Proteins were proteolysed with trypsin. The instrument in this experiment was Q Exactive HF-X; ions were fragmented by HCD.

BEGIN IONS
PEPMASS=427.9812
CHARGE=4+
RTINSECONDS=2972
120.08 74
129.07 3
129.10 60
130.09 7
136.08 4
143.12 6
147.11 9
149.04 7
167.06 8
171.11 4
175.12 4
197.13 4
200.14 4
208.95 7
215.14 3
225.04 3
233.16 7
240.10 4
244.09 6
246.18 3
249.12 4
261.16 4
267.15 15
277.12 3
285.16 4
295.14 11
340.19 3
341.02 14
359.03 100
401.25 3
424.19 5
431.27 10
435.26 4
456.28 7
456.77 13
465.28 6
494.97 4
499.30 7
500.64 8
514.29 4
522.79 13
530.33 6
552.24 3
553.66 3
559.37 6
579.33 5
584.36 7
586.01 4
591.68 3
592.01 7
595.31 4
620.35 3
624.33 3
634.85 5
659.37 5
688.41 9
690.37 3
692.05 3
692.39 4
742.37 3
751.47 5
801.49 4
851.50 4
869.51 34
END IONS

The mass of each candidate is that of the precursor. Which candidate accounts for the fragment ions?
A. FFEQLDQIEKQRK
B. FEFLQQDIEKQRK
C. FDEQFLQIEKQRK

FFEQLDQIEKQRK, candidate A.

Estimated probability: 99%
Assignments:
- y1, 147.11
- y3, 431.27
- y4, 559.37
- y5, 688.41
- y6, 801.49
- y6^2+, 401.25
- y7^2+, 465.28
- y8^2+, 522.79
- y9^2+, 579.33
- b2, 295.14
- b3, 424.19
- b4, 552.24
- y1-H2O, 129.10
- y1-NH3, 130.09
- y7-H2O^2+, 456.28
- y7-NH3^2+, 456.77
- y8-NH3^2+, 514.29
- y10-NH3^2+, 634.85
- a2, 267.15
- immonium F, 120.08
Likely also present: LGLKPLEVNAVK, charge 3, m/z 427.60; its peaks: b2 171.11, y2 246.18, y5 530.33, y6 659.37, b7 751.47, y8 869.51